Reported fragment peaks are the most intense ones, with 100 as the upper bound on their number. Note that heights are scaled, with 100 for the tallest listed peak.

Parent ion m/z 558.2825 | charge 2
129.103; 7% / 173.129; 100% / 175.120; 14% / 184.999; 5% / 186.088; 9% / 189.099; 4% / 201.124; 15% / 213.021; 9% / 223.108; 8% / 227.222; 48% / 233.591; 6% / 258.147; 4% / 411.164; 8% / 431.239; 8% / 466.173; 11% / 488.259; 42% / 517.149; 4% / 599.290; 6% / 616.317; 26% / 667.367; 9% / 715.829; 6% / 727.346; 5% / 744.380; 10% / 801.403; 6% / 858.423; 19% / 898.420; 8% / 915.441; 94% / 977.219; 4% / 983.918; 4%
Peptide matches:
1) SLGGGQQGGAQR, almost certain, 99%
Molecular formula: C43H74N18O17
Calculated mass: 1114.5479 Da
Share of listed intensity explained: 74%
Bond coverage: 8 of 11
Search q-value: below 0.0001
Precursor neutral mass: 1114.550 Da
Order not fixed by the main ion series: S1-L2, G9-Q11
Peak assignments: 173.129 [a2], 175.120 [y1], 186.088 [internal GQ], 201.124 [b2], 258.147 [b3], 431.239 [y4], 488.259 [y5], 599.290 [y6-NH3], 616.317 [y6], 727.346 [y7-NH3], 744.380 [y7], 801.403 [y8], 858.423 [y9], 898.420 [y10-NH3], 915.441 [y10]

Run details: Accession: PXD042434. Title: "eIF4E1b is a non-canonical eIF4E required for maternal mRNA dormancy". The sample analysed here came from Danio rerio. Cleaved with trypsin. MS2 fragmentation method: HCD.